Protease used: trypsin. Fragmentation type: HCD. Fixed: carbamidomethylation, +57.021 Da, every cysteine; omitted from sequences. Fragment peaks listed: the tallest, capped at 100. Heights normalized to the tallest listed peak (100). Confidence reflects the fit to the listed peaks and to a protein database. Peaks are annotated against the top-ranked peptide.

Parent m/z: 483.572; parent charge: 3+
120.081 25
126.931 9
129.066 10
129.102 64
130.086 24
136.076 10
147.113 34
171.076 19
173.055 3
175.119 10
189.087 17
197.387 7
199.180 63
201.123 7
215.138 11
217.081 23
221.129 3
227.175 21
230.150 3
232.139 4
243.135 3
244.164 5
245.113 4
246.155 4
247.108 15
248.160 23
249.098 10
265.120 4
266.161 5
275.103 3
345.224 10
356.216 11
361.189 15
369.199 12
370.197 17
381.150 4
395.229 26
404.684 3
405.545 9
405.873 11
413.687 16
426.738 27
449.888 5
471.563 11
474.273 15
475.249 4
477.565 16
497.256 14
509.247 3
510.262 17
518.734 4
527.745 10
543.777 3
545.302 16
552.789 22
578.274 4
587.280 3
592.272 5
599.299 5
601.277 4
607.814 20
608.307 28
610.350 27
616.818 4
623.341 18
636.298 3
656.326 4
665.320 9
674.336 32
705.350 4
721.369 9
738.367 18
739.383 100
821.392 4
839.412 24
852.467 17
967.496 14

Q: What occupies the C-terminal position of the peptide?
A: Lysine (K)

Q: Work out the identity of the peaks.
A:
  147.11 y1+ +K
  248.16 y2+ +T
  395.23 y3+ +F
  510.26 y4+ +D
  623.34 y5+ +L
  738.37 y6+ +D
  839.41 y7+ +T
  552.79 y9++ +HK
  616.82 y10++ +Q
  674.34 y11++ +D
  449.89 y11+++
  217.08 b2+ +TD
  413.69 b7++
  527.75 b9++ +LD
  601.28 b10++ +F
  129.10 y1-H2O+
  130.09 y1-NH3+
  230.15 y2-H2O+
  475.25 y8-H2O++
  543.78 y9-H2O++
  607.81 y10-H2O++
  608.31 y10-NH3++
  665.32 y11-H2O++
  404.68 b7-H2O++
  518.73 b9-H2O++
  189.09 a2+
  477.57 p-H2O+++
  266.16 int. HK
  381.15 int. DQH
  509.25 int. DQHK
  120.08 imm. F

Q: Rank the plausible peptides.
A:
* TDQHKTDLDFTK 99%
Likely co-fragmented peptide: IIEIQHGR, charge 2, m/z 483.28; its peaks: y1+ 175.12, b2+ 227.18, y2+ 232.14, b3+ 356.22, y3+ 369.20, y4+ 497.26, y6+ 739.38, y7+ 852.47